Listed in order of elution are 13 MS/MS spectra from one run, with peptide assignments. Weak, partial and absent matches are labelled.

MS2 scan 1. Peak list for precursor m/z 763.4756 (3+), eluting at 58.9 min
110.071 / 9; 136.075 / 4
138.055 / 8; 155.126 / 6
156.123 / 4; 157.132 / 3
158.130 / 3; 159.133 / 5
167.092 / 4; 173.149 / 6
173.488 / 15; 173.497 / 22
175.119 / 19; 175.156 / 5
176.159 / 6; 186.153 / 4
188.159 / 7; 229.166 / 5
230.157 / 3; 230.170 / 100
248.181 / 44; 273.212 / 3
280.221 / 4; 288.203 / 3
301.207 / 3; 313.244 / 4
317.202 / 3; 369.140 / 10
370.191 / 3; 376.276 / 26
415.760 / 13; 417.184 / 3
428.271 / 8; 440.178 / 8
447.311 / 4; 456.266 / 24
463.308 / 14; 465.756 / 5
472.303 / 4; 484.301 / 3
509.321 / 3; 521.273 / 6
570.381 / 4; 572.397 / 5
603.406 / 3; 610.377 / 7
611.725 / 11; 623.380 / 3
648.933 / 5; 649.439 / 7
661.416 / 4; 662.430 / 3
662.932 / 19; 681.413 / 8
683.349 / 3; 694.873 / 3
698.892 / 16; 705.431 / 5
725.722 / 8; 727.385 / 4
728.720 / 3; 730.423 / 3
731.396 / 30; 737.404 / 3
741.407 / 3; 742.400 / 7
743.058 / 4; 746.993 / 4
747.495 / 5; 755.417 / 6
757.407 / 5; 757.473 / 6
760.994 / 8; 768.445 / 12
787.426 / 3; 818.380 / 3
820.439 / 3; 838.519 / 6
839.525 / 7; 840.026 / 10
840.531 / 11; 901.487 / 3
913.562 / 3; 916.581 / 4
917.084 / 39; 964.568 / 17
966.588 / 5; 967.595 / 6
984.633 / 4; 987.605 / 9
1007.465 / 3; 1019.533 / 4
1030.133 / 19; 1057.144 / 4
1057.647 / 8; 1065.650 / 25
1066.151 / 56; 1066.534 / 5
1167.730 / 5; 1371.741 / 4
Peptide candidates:
  [+229.1629]-PEPGK[+229.1629]K[+229.1629]PVSAFSK[+229.1629] (99%)
Marked peaks:
- 230.17: cleaved tag
- 376.28: y1
- 428.27: a2
- 456.27: b2
- 463.31: y2
- 484.30: b5++
- 610.38: y3
- 611.73: y11+++
- 661.42: y8++
- 662.93: b6++
- 681.41: y4
- 757.47: prec-H2O+++
- 760.99: b8++
- 768.45: y5
- 840.03: b10++
- 840.53: b10++ iso1
- 913.56: b11++
- 917.08: y11++
- 964.57: y7
- 967.60: b5

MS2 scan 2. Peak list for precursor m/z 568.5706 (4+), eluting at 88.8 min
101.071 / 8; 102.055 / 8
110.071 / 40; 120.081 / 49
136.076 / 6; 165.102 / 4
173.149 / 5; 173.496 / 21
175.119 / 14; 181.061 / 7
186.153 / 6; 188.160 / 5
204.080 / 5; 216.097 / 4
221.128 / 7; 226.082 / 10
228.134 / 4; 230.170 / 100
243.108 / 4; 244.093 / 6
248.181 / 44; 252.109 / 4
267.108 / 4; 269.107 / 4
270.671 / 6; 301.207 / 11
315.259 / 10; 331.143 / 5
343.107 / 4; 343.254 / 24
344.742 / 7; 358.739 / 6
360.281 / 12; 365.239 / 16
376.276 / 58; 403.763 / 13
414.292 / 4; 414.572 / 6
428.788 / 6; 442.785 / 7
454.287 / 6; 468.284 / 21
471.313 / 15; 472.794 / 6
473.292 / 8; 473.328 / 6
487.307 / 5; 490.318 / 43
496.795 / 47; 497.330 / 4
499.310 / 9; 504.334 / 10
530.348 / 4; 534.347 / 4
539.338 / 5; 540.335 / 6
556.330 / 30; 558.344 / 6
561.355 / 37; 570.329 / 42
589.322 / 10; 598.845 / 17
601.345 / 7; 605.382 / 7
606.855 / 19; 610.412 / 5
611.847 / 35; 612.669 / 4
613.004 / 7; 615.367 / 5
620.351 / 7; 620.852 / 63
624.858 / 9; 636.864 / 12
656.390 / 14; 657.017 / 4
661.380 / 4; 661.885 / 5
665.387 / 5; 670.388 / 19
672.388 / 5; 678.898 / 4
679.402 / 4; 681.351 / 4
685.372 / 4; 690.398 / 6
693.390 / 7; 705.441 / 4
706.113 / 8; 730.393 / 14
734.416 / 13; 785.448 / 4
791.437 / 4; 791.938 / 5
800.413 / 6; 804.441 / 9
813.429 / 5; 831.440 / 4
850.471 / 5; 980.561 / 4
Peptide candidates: unidentified

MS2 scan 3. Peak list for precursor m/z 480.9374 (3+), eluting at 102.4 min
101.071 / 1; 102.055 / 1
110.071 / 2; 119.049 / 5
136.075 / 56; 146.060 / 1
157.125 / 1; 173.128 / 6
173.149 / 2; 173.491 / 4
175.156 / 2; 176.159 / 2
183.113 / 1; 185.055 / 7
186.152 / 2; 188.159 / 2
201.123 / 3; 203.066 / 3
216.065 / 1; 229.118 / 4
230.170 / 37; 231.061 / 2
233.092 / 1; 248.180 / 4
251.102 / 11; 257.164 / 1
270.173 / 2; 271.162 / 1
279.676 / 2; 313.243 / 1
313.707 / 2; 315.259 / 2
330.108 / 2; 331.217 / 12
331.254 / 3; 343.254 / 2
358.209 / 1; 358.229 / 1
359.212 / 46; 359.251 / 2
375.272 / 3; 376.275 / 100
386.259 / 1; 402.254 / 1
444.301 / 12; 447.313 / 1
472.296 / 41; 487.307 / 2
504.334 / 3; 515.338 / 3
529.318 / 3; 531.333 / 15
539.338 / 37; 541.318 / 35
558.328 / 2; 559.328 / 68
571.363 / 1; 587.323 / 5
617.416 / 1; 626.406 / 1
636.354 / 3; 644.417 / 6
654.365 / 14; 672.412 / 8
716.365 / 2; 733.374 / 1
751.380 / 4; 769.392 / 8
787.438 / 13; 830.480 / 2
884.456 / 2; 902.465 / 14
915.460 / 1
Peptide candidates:
  [+229.1629]-ELSLDDYK[+229.1629] (99%)
Marked peaks:
- 102.06: E immonium
- 136.08: Y immonium
- 173.13: int LS-CO
- 183.11: int LS-H2O
- 201.12: int LS
- 203.07: int DD-CO
- 229.12: int LD
- 230.17: cleaved tag
- 231.06: int DD
- 270.17: y2++
- 331.22: a1
- 359.21: b1
- 359.25: y1-NH3
- 376.28: y1
- 444.30: a2
- 472.30: b2
- 531.33: a3
- 539.34: y2
- 541.32: b3-H2O
- 559.33: b3
- 636.35: y3-H2O
- 644.42: a4
- 654.37: y3
- 672.41: b4
- 751.38: y4-H2O
- 769.39: y4
- 787.44: b5
- 884.46: b6-H2O
- 902.47: b6
Apparently also in the isolation window: [+229.1629]-IEDEQALGSQLQK[+229.1629]/4 at m/z 480.02, with y2 504.33, b3 587.32, y3 617.42, b4 716.37, b6 915.46

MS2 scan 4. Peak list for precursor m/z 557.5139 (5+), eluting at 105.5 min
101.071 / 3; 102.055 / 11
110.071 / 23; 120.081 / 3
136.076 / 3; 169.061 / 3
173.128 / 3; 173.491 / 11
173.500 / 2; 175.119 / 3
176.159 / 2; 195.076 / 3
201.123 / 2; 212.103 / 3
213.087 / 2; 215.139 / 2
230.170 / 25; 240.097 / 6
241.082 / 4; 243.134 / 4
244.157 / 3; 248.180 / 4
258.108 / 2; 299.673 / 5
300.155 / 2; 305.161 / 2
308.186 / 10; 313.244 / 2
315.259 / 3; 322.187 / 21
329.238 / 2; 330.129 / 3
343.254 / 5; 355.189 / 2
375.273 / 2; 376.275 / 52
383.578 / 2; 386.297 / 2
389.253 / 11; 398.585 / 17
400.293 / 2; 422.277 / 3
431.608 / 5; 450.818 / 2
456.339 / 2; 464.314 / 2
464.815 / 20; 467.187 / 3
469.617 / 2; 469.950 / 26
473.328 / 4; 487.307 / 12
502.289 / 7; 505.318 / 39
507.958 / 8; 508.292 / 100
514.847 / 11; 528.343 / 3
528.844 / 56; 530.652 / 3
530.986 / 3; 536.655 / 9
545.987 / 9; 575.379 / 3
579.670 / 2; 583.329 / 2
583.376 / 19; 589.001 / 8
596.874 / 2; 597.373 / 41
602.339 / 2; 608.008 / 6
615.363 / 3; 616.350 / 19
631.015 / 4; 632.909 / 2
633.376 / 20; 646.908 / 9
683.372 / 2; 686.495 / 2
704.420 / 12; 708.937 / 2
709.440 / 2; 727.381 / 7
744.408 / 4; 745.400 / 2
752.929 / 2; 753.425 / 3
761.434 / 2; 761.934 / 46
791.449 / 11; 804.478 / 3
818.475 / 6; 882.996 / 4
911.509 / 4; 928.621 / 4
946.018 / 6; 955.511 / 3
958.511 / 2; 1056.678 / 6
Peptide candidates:
  [+229.1629]-VK[+229.1629]LEQHVDDLEGSLEQEK[+229.1629] (99%)
Marked peaks:
- 101.07: Q immonium
- 102.06: E immonium
- 110.07: H immonium
- 173.13: int SL-CO
- 201.12: int SL
- 215.14: int LE-CO
- 230.17: cleaved tag
- 240.10: int EQ-H2O
- 243.13: int LE
- 244.16: y2-H2O++
- 258.11: int EQ
- 300.16: int LEG
- 308.19: y3-H2O++
- 329.24: b1
- 330.13: int VDD
- 376.28: y1
- 398.59: b6+++
- 400.29: b3++
- 431.61: b7+++
- 464.82: b4++
- 467.19: int HVDD
- 469.95: b8+++
- 487.31: y2-H2O
- 505.32: y2
- 508.29: b9+++
- 528.84: b5++
- 545.99: b10+++
- 589.00: b11+++
- 597.37: b6++
- 608.01: b12+++
- 615.36: y3-H2O
- 616.35: y3-NH3
- 633.38: y3
- 646.91: b7++
- 686.50: b2
- 704.42: b8++
- 744.41: y4-H2O
- 752.93: b9-H2O++
- 753.43: b9-NH3++
- 761.93: b9++
- 818.48: b10++
- 883.00: b11++
- 911.51: b12++
- 928.62: b4
- 946.02: b13-H2O++
- 1056.68: b5

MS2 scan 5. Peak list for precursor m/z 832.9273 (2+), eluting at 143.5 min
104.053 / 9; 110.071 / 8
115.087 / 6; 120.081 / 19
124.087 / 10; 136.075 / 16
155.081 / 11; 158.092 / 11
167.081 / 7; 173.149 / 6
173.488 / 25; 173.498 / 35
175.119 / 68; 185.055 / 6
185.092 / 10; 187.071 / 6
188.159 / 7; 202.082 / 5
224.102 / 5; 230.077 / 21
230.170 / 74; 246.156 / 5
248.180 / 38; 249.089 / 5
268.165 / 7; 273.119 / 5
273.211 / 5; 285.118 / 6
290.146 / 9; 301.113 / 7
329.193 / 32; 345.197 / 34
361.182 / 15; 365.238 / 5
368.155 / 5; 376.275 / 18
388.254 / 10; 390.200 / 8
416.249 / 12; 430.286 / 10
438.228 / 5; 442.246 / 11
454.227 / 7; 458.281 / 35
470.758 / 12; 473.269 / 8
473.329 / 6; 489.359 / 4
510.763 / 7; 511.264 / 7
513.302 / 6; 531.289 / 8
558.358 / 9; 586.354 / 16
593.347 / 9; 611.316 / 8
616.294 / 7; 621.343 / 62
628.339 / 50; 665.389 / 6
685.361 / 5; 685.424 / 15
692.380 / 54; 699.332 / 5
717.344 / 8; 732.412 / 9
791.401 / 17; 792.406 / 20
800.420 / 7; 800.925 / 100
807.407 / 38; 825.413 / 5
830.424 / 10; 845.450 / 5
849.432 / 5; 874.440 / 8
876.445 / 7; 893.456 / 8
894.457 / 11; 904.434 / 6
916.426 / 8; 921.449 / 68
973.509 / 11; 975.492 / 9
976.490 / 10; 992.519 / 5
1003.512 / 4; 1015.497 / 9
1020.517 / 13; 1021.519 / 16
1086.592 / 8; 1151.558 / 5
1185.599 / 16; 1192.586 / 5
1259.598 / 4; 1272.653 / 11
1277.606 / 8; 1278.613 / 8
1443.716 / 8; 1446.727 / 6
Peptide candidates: no peptide assigned

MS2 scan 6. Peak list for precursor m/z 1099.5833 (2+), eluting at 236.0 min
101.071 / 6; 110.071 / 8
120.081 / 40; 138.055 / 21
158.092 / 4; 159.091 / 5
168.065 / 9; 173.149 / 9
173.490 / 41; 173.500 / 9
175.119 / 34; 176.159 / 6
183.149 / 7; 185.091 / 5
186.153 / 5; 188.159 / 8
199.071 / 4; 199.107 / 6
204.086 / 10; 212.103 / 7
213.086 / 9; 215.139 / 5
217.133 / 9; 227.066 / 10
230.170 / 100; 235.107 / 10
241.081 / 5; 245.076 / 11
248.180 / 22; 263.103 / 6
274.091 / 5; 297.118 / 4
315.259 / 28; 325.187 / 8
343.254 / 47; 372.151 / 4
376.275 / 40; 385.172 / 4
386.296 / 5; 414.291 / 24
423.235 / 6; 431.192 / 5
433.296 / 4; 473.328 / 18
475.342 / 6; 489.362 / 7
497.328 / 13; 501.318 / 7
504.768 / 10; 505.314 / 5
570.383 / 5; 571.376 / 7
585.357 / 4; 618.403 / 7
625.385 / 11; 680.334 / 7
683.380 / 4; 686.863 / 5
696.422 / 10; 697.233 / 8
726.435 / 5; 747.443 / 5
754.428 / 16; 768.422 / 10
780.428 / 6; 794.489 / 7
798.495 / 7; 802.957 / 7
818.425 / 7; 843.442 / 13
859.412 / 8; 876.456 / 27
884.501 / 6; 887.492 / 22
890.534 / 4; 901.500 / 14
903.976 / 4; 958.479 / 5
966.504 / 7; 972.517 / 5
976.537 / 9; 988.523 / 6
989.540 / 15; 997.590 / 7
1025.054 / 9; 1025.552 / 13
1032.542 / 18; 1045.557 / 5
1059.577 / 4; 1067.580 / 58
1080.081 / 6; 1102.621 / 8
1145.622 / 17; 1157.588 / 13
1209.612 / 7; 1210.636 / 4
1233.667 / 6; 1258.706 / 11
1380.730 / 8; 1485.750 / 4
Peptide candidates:
  [+229.1629]-LAM[+15.9949]QEFMILPVGAETFR (99%)
Marked peaks:
- 101.07: Q immonium
- 120.08: F immonium
- 158.09: y1-NH3
- 175.12: y1
- 230.17: cleaved tag
- 315.26: a1
- 325.19: int PVGA
- 343.25: b1
- 386.30: a2
- 414.29: b2
- 423.24: y3
- 497.33: b3-CH4SO
- 625.39: b4-CH4SO
- 680.33: y6
- 754.43: b5-CH4SO
- 818.43: b5
- 876.46: y8
- 901.50: b6-CH4SO
- 972.52: y9-NH3
- 989.54: y9
- 1032.54: b7-CH4SO
- 1067.58: prec-CH4SO++
- 1102.62: y10
- 1145.62: b8-CH4SO
- 1209.61: b8
- 1233.67: y11
- 1258.71: b9-CH4SO
- 1380.73: y12

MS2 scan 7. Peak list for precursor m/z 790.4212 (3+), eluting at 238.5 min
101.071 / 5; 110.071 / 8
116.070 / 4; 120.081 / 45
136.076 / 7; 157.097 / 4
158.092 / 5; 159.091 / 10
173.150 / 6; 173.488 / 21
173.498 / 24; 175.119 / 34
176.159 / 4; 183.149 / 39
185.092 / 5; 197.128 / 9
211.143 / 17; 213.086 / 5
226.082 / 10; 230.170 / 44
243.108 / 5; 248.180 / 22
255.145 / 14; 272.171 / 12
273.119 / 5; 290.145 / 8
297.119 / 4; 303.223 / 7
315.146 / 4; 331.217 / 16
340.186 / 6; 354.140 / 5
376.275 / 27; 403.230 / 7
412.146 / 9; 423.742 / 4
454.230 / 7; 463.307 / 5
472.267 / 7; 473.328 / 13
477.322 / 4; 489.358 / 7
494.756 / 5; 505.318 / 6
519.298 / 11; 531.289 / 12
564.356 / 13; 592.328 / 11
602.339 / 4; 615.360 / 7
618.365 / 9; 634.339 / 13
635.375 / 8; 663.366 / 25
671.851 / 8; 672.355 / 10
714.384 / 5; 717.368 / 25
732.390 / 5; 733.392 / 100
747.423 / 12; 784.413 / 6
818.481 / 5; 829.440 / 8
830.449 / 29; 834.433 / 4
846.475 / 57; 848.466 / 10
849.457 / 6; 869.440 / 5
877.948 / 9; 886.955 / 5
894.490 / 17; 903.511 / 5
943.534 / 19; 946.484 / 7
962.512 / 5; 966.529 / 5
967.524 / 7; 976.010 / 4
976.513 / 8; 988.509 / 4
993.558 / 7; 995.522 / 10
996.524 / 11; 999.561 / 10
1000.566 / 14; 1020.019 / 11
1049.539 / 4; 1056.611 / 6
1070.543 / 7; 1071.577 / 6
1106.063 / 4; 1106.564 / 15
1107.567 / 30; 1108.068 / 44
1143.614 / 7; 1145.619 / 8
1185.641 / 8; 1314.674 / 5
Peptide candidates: no peptide assigned
Several fragments fit a peptide of similar m/z: [+229.1629]-TSTVDLPIENQLLWQIDR/3 at m/z 790.77, with y1 175.12, y2 290.15, y3 403.23, b3 519.30, y4 531.29, b4 618.37, y5 717.37, b5 733.39, y6 830.45, b6 846.48, b7 943.53, b8 1056.61, y9 1185.64, y10 1314.67

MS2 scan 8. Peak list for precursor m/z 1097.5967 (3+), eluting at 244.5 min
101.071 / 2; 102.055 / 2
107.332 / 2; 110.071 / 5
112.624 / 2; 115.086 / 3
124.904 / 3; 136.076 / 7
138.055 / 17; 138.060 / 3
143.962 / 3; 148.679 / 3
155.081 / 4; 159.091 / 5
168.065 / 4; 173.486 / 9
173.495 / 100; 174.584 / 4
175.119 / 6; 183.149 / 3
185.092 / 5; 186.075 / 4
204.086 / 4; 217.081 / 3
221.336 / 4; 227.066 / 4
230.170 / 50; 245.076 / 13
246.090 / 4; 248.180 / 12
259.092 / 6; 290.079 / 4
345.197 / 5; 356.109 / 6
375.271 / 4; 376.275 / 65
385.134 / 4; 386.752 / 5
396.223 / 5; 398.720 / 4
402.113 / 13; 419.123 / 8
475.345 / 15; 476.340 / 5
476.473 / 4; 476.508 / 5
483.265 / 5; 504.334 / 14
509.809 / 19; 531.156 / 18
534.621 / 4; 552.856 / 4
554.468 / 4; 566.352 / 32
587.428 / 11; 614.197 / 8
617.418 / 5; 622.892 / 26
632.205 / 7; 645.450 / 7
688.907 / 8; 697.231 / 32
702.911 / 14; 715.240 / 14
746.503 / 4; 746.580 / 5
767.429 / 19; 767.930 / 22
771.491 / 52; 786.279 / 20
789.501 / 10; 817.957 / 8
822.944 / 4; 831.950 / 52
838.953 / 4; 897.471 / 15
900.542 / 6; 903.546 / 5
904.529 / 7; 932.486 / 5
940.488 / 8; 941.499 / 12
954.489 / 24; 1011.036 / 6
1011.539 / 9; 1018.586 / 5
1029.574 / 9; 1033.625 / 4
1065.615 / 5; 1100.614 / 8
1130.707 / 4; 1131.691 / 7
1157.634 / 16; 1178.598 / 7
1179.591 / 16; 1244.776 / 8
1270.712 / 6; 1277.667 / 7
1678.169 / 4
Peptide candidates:
  [+229.1629]-K[+229.1629]ALC[+57.0215]SLIC[+57.0215]EEMNILGAEEPGIQK[+229.1629] (99%)
Marked peaks:
- 101.07: Q immonium
- 102.06: E immonium
- 230.17: cleaved tag
- 376.28: y1
- 396.22: int PGIQ
- 419.12: int C[+57.0215]EE
- 504.33: y2
- 509.81: b5++
- 566.35: b6++
- 587.43: b1
- 617.42: y3
- 622.89: b7++
- 702.91: b8++
- 767.43: b9++
- 767.93: b9++ iso1
- 771.49: y5
- 822.94: b10-H2O++
- 831.95: b10++
- 897.47: b11++
- 900.54: y6
- 954.49: b12++
- 1011.04: b13++
- 1011.54: b13++ iso1
- 1029.57: y7
- 1100.61: y8
- 1131.69: b6
- 1157.63: y9
- 1244.78: b7
- 1270.71: y10

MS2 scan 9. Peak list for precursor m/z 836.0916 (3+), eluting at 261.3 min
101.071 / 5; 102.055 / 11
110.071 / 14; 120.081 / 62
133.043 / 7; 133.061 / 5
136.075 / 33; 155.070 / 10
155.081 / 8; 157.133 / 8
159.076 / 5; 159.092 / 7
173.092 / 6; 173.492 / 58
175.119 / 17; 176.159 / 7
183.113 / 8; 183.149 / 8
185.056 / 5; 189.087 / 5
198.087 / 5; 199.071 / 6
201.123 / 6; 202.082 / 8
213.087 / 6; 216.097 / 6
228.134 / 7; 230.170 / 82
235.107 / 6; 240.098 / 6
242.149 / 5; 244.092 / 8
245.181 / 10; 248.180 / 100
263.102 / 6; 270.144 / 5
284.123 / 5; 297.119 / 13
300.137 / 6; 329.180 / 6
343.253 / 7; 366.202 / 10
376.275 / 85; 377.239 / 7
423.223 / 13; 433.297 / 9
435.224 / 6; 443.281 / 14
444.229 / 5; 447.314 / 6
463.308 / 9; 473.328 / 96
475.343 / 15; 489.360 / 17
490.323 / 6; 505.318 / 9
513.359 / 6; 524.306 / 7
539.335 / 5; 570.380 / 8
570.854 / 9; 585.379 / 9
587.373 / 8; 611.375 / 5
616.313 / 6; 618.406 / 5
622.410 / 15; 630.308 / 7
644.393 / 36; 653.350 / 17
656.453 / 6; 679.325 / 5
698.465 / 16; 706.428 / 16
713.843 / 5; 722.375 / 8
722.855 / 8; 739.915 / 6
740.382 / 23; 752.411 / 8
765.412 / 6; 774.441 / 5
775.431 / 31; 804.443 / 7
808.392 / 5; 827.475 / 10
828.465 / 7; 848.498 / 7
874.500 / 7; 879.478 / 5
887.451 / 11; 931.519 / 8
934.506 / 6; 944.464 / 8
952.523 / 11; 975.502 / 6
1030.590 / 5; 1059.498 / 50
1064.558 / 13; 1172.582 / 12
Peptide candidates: no peptide assigned

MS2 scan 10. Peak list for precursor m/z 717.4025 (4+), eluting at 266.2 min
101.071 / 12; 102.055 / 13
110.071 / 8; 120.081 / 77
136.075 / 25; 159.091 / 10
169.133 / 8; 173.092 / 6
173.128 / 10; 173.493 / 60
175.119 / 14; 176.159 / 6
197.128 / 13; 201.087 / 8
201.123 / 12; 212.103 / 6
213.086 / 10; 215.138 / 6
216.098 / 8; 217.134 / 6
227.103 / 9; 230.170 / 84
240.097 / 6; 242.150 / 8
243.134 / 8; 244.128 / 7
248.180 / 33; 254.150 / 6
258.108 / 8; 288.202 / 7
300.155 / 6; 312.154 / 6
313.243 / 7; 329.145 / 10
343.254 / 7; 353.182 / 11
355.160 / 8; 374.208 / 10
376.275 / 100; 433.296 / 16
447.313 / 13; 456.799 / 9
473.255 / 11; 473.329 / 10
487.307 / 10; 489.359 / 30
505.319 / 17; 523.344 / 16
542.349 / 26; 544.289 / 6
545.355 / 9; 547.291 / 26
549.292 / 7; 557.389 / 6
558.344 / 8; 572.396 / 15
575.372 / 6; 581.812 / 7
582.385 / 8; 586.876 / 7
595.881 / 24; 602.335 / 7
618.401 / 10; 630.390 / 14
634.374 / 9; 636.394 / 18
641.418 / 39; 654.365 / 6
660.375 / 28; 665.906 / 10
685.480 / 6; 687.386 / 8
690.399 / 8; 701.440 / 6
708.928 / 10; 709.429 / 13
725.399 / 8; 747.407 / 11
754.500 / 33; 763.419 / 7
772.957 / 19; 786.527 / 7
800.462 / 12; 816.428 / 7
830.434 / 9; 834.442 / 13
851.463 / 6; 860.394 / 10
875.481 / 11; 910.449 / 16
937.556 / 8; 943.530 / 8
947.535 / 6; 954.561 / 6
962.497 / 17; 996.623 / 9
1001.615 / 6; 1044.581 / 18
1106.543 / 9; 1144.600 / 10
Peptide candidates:
  [+229.1629]-TSELSSQVTVVAEQLQSTIM[+15.9949]LK[+229.1629] (90%)
Marked peaks:
- 101.07: Q immonium
- 102.06: E immonium
- 230.17: cleaved tag
- 376.28: y1
- 489.36: y2
- 547.29: b3
- 572.40: y3-CH4SO
- 636.39: y3
- 660.38: b4
- 685.48: y4-CH4SO
- 747.41: b5
- 786.53: y5-CH4SO
- 816.43: b6-H2O
- 834.44: b6
- 937.56: y6
- 962.50: b7
- 1001.62: y7-CH4SO
- 1144.60: b9-H2O

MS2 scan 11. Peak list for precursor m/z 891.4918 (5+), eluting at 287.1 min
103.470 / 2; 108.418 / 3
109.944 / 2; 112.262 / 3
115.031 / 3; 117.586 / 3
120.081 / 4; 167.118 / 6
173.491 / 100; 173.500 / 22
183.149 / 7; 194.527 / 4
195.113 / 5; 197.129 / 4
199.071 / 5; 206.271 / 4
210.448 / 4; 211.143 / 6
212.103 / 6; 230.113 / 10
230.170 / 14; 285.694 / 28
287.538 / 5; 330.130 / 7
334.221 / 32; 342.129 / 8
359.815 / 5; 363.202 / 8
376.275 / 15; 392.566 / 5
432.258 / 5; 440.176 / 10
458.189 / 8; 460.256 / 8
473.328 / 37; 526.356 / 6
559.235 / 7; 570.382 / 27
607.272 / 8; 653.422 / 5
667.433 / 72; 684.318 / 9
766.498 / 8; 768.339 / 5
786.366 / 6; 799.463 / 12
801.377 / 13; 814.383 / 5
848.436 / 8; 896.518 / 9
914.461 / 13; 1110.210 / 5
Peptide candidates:
  [+42.0106]-ADTQTQVAPK[+229.1629]PTIPVATAEDLPFPPPPAPEDLPLPPPK[+229.1629] (60%)
Marked peaks:
- 120.08: F immonium
- 167.12: int PP-CO
- 183.15: int IP-CO
- 195.11: int PP
- 197.13: int PV
- 211.14: int IP
- 212.10: int TQ-H2O
- 230.11: int TQ
- 230.17: cleaved tag
- 285.69: y3++
- 330.13: b3
- 334.22: y4++
- 342.13: int PED
- 363.20: int PPPA
- 376.28: y1
- 440.18: b4-H2O
- 458.19: b4
- 460.26: int PPPPA
- 473.33: y2
- 526.36: int APK[+229.1629]
- 559.24: b5
- 570.38: y3
- 607.27: int PPAPED
- 653.42: int PK[+229.1629]PT
- 667.43: y4
- 766.50: int PK[+229.1629]PTI
- 786.37: b7

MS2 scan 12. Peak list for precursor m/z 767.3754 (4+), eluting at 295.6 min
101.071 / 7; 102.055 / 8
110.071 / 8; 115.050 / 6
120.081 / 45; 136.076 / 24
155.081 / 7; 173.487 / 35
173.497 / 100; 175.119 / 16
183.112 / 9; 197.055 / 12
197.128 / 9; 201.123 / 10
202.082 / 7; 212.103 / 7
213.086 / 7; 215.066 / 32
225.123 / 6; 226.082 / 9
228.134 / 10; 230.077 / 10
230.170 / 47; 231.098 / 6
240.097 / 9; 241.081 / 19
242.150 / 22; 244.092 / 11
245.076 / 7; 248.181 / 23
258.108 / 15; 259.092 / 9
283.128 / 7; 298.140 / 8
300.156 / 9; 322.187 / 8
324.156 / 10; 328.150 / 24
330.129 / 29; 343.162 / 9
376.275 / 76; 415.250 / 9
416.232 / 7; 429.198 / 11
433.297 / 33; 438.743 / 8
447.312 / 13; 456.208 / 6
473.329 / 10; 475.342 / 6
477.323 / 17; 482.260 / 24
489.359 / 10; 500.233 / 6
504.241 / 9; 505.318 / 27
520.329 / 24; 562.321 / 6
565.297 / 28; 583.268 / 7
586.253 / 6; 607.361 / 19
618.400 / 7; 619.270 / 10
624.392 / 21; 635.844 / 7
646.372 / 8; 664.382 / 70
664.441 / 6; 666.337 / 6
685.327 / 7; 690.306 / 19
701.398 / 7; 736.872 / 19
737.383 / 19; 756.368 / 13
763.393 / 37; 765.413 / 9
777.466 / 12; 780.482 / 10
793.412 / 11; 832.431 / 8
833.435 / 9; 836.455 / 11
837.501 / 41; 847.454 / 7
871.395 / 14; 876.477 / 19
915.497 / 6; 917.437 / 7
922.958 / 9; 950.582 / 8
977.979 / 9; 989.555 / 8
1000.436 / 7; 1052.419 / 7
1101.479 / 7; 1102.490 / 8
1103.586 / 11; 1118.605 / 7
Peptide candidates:
  [+229.1629]-ANFSNILENEFTVSGLTEDAAYEFR (90%)
Marked peaks:
- 102.06: E immonium
- 120.08: F immonium
- 136.08: Y immonium
- 175.12: y1
- 230.17: cleaved tag
- 322.19: y2
- 415.25: b2
- 562.32: b3
- 685.33: y5
- 756.37: y6
- 763.39: b5
- 871.40: y7
- 876.48: b6
- 989.56: b7
- 1000.44: y8
- 1101.48: y9
- 1102.49: y9 iso1
- 1118.61: b8

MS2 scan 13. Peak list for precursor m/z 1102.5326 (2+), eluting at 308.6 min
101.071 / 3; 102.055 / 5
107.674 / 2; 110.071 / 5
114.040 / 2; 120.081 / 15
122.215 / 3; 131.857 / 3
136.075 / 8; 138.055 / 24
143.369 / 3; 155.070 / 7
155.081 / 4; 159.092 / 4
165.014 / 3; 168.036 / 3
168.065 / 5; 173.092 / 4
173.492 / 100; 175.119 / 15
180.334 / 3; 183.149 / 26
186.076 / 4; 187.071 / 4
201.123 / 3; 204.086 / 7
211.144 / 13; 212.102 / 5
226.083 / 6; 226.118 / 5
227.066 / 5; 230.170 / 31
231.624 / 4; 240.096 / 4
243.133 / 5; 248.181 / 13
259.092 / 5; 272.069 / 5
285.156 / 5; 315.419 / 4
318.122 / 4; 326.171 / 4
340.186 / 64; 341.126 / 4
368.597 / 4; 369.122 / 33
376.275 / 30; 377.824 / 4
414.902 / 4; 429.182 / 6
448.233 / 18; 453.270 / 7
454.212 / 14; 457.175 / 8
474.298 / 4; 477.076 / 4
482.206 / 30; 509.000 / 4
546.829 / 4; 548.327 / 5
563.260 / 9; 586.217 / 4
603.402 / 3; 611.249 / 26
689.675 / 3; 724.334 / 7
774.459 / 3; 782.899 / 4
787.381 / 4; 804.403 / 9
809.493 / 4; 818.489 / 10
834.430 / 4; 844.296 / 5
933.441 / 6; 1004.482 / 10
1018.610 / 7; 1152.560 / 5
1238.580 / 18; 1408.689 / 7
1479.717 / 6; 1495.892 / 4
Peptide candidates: no reliable match

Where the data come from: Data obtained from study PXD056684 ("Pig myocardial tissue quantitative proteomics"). Species of origin: Sus scrofa domesticus. The sample: strain: Large White; material: myocardial tissue. The protease here was trypsin. Setup: Orbitrap Fusion, HCD.